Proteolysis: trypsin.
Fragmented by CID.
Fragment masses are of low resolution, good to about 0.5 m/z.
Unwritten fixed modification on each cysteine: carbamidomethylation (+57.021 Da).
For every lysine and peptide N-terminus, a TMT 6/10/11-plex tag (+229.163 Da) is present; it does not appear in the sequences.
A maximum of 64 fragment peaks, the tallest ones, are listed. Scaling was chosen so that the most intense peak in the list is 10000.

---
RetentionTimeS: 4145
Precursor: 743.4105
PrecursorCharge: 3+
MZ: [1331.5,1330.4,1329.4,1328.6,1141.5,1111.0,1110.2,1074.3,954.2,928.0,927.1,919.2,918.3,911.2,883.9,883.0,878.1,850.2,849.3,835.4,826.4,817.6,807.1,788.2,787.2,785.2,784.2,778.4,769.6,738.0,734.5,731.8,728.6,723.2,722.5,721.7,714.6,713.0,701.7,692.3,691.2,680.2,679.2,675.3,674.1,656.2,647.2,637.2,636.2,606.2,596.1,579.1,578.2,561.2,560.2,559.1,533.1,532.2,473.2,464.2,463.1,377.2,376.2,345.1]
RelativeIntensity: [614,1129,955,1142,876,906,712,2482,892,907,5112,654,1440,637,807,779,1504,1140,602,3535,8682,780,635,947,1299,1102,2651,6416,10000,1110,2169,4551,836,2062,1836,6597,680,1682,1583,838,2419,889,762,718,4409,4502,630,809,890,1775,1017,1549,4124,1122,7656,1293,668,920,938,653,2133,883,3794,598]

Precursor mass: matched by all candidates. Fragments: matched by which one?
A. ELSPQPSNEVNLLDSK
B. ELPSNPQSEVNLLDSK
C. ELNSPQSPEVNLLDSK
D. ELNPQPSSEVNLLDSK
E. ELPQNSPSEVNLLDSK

ELSPQPSNEVNLLDSK, choice A.

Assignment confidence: 0.99
What each peak is:
376.2 → y(1)
377.2 → y(1) iso1
463.1 → y(2)
464.2 → y(2) iso1
559.1 → b(3)
578.2 → y(3)
579.1 → y(3) iso1
606.2 → b(9)(2+)
656.2 → b(4)
674.1 → y(10)(2+)
691.2 → y(4)
692.3 → y(4) iso1
713.0 → b(11)(2+)
723.2 → y(11)(2+)
769.6 → b(12)(2+)
784.2 → b(5)
785.2 → b(5) iso1
787.2 → y(12)(2+) or y(5)-NH3
826.4 → b(13)(2+) or y(13)-H2O(2+)
835.4 → y(13)(2+)
883.9 → b(14)(2+)
918.3 → y(6)
919.2 → y(6) iso1
927.1 → b(15)(2+)